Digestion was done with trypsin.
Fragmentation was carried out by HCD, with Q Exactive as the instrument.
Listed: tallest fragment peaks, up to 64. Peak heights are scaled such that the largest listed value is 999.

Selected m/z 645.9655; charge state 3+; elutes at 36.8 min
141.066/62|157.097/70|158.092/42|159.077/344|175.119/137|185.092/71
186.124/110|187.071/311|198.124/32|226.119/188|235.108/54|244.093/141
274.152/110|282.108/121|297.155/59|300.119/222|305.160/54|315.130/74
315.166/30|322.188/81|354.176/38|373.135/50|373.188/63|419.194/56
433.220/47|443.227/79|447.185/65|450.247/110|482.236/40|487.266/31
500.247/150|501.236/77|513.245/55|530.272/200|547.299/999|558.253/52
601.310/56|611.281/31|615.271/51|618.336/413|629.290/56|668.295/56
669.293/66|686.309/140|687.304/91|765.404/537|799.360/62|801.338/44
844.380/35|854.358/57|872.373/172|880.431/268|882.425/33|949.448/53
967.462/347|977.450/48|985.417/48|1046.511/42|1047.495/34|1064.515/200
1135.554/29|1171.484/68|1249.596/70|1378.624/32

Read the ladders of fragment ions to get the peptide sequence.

The precursor's neutral mass is 1934.875 Da, given m/z 645.9655 and charge 3+.

y series read C-terminus first; origin at water plus a proton (19.018):
y1 175.119: +156.101 = R
y2 322.188: +147.069 = F
y3 450.247: +128.059 = Q
y4 547.299: +97.052 = P
y5 618.336: +71.037 = A
y6 765.404: +147.068 = F
y7 880.431: +115.027 = D
y8 967.462: +87.031 = S
y9 1064.515: +97.053 = P
y10 1135.554: +71.039 = A
y? 1249.596: +114.042 = tentatively N, or G + G
From the last y ion up to MH+: 686.29 = a gap that this step does not resolve

With a proton (1.007) as the starting point, the b ladder from the N-terminus reads:
b? 187.071: +186.064 = a gap that may be W, or A + D, or E + G (this step gives no order)
b? 244.093: +57.022 = G
b? 373.135: +129.042 = E
b? 558.253: +185.118 = a gap that may be G + K (this step gives no order)
b? 801.338: +243.085 = a gap that may be D + Q, or E + N, or G + W (this step gives no order)
b? 872.373: +71.035 = A
b? 1171.484: +299.111 = a gap that this step does not resolve

Across the two ladders, b 558.253 to the complement of y 1249.596: 129.04 = E

So far the sequence reads <186.064>GE<185.118>E<114.042>APSDFAPQFR, with masses in place of the unread parts.

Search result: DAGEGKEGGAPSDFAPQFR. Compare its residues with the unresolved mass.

186.064: DA, 186.064 by calculation
185.118: GK, 185.116 by calculation
114.042: GG, 114.043 by calculation
Whole peptide: calculated 1934.876 Da, measured 1934.875.

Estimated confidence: very high, 99%
Interpreted peaks: 157.097 -> int PS-CO, 158.092 -> y1-NH3, 159.077 -> a2, 175.119 -> y1, 185.092 -> int PS, 186.124 -> int GK, 187.071 -> b2, 198.124 -> int PQ-CO, 226.119 -> int PQ, 244.093 -> b3, 274.152 -> y4++, 282.108 -> int PSD-H2O, 297.155 -> int APQ, 300.119 -> int PSD, 305.160 -> y2-NH3, 315.130 -> int AGEG, 315.166 -> int EGK, 322.188 -> y2, 373.135 -> b4, 373.188 -> int PQF, 433.220 -> y3-NH3, 447.185 -> int PSDF, 450.247 -> y3, 530.272 -> y4-NH3, 547.299 -> y4, 558.253 -> b6, 601.310 -> y5-NH3, 618.336 -> y5, 765.404 -> y6, 801.338 -> b9, 844.380 -> a10, 854.358 -> b10-H2O, 872.373 -> b10, 880.431 -> y7, 949.448 -> y8-H2O, 967.462 -> y8, 1046.511 -> y9-H2O, 1047.495 -> y9-NH3, 1064.515 -> y9, 1135.554 -> y10, 1171.484 -> b13, 1249.596 -> y12